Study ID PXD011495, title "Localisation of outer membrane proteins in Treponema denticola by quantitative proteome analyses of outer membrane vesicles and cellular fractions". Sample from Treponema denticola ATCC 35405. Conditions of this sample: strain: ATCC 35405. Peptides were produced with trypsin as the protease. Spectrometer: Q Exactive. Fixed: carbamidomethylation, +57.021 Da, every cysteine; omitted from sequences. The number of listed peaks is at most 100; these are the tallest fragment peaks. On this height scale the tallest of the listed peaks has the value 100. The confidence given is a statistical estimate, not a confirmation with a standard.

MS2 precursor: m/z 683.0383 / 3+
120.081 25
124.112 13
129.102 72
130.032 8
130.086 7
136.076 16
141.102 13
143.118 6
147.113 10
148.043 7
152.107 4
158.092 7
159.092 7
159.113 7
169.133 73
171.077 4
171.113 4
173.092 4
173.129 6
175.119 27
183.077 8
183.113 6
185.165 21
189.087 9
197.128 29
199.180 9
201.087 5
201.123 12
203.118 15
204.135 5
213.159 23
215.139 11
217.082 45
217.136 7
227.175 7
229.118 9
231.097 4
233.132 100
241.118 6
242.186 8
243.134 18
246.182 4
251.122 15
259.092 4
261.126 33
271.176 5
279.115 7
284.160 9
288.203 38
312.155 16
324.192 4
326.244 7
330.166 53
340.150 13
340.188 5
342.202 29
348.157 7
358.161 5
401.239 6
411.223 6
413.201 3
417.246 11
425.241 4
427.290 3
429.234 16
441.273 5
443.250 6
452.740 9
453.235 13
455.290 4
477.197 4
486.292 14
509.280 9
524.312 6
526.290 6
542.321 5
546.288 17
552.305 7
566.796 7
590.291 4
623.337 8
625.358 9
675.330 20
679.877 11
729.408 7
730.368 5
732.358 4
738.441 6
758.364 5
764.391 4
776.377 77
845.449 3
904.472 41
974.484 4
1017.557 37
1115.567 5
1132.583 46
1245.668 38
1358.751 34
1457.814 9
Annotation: y1 at 175.12, y2 at 288.20, y3 at 417.25, y4 at 546.29, y5 at 675.33, y6 at 776.38, y7 at 904.47, y7^2 at 452.74, y8 at 1017.56, y8^2 at 509.28, y9 at 1132.58, y9^2 at 566.80, y10 at 1245.67, y10^2 at 623.34, y11 at 1358.75, y11^2 at 679.88, y12 at 1457.81, y12^2 at 729.41, b2 at 261.13, b3 at 348.16, b4 at 477.20, y1-NH3 at 158.09, y2-NH3 at 271.18, y6-H2O at 758.36, b2-CH4SO at 197.13, b3-CH4SO at 284.16, b4-CH4SO at 413.20, b5-CH4SO at 526.29, b6-CH4SO at 625.36, b7-CH4SO at 738.44, a2 at 233.13, int. LS-CO at 173.13, int. LS-H2O at 183.11, int. LV-CO at 185.17, int. SE-CO at 189.09, int. LL-CO at 199.18, int. LS at 201.12, int. LV at 213.16, int. EL-CO at 215.14, int. SE at 217.08, int. LL at 227.18, int. LD at 229.12, int. TE at 231.10, int. LK at 242.19, int. EL at 243.13, int. EE at 259.09, int. LSE-H2O at 312.16, int. ELV-H2O at 324.19, int. LVL at 326.24, int. LSE at 330.17, int. ELV at 342.20, int. SELV at 429.23, int. VLLD at 441.27, int. LSEL at 443.25
Shortlist:
* M[Oxidation]LSELVLLDLKTEEELR (firm, 99%)
Modified residues: oxidation on M1; Calculated mass: 2046.0919 Da; Explained intensity: 68%; Bond coverage: 15 of 16; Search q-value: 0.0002; Organism: Treponema denticola